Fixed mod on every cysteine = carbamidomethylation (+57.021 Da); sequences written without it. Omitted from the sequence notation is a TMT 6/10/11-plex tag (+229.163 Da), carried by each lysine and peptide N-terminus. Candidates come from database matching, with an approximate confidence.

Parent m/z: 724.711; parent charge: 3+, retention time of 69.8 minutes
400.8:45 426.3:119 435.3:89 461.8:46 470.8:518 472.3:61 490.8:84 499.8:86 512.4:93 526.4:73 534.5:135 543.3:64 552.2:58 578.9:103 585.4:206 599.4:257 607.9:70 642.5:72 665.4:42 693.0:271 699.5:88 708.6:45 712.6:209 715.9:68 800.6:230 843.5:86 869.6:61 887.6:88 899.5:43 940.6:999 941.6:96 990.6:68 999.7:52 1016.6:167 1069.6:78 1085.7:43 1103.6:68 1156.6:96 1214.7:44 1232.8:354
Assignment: EIIGGTSESEPMLSHTVR
Chance of being right: 99%
Elemental formula: C89[13C]4H155N24[15N]O32S
Calculated monoisotopic mass: 2171.1095 Da
Organism: Homo sapiens
Neutral mass: 2171.111 Da
Residues whose order the peaks leave open: E1-I2, T16-R18
Peak assignments:
  400.8 b6^2
  470.8 y8^2
  472.3 b2
  512.4 y4
  526.4 y9-H2O^2
  543.3 b9-H2O^2
  578.9 y10^2
  585.4 b3
  599.4 y5
  607.9 b10-H2O^2
  642.5 b4
  665.4 b11^2
  699.5 b5
  712.6 y6
  800.6 b6
  843.5 y7
  869.6 b7-H2O
  887.6 b7
  899.5 b15^2
  940.6 y8
  941.6 y8 iso1
  990.6 b17-H2O^2
  1016.6 b8
  1069.6 y9
  1085.7 b9-H2O
  1103.6 b9
  1156.6 y10
  1214.7 b10-H2O
  1232.8 b10

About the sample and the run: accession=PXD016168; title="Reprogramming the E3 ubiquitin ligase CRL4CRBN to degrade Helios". Biological source: Homo sapiens. The sample: run type: fraction series; strain: Jurkat; material: cells; health: T-cell acute lymphoblastic leukemia cell line; time: 4 hours; tmt channels: vehicle (DMSO) x3, ALV1 1 µM, ALV2 1 µM; fraction: 17. For digestion, trypsin was used. Fragmentation by CID; spectra measured on Orbitrap Fusion Lumos. Fragment masses are of low resolution, good to about 0.5 m/z.